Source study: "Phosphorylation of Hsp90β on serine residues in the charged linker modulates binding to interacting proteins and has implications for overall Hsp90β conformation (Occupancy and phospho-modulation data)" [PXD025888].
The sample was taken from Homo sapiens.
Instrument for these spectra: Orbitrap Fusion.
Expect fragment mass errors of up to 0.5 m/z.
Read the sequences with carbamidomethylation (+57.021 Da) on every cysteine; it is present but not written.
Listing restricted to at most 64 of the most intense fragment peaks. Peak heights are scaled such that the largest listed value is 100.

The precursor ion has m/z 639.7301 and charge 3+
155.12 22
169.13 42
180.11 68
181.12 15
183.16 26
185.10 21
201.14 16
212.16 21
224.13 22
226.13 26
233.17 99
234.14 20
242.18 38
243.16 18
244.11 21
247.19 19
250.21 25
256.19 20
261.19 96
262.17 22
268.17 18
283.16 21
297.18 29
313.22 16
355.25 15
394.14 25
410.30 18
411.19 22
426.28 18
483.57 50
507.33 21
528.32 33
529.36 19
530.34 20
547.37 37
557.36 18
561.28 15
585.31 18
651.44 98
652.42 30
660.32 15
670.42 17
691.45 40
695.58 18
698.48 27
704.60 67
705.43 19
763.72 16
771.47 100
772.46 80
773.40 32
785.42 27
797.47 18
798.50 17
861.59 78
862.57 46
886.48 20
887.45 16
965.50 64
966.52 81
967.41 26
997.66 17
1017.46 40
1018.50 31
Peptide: IFIK[+8.0142]PNAQK[+8.0142]PLPQALSK[+8.0142], probability 0.99
PTMs: a heavy SILAC label on K4, a heavy SILAC label on K9 and a heavy SILAC label on K17
Calculated monoisotopic mass: 1916.1674 Da
Precursor mass error: +0.6 ppm
Bond coverage: 9 of 16
Protein match: Exosome complex component 10 (EXOSC10, Q01780)
Taxon: Homo sapiens
Observed mass: 1916.168 Da
Order taken from the database: I1-F2, I3-K4, P5-Q8, P10-L11, P12-Q13
Matched peaks: 155.12 [y1]; 224.13 [y2-H2O]; 233.17 [a2]; 242.18 [y2]; 261.19 [b2]; 355.25 [y3]; 426.28 [y4]; 651.44 [y6]; 652.42 [y6+i]; 704.60 [y13^2]; 861.59 [y8]; 862.57 [y8+i]; 997.66 [y9]